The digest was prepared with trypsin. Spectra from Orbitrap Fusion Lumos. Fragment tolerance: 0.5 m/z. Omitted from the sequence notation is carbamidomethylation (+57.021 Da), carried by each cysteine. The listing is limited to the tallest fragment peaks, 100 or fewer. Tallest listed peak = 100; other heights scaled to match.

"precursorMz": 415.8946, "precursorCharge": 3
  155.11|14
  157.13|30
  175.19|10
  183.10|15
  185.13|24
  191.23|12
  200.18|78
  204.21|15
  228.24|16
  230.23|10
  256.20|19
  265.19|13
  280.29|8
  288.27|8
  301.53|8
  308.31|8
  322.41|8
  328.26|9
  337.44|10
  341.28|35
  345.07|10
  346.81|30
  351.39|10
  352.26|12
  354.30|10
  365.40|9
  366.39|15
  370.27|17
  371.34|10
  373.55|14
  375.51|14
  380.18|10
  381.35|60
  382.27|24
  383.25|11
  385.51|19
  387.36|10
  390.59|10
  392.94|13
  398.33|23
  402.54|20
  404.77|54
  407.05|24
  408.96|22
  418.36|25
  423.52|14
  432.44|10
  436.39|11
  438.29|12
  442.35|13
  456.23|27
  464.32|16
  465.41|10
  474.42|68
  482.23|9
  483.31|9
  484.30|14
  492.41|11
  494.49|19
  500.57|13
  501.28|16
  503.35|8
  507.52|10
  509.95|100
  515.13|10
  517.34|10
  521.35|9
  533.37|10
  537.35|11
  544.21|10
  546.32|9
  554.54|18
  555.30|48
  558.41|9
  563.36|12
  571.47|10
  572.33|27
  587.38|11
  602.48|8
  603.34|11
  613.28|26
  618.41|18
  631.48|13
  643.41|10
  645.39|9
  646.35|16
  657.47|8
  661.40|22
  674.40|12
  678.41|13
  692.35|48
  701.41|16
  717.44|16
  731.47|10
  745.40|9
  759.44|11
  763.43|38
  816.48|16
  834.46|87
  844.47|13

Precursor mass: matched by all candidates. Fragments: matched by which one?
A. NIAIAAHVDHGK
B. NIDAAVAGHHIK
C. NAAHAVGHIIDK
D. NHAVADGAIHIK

The peptide is NIAIAAHVDHGK (A). Matched fragment ions of the b and y series: 15 for A, 3 for B, 6 for C and 1 for D.

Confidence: 0.99
Peak annotations: 200.18 is a2, 204.21 is y2, 228.24 is b2, 341.28 is y3, 456.23 is y4, 474.42 is y9^2, 483.31 is b5, 509.95 is y10^2, 555.30 is y5, 692.35 is y6, 763.43 is y7, 834.46 is y8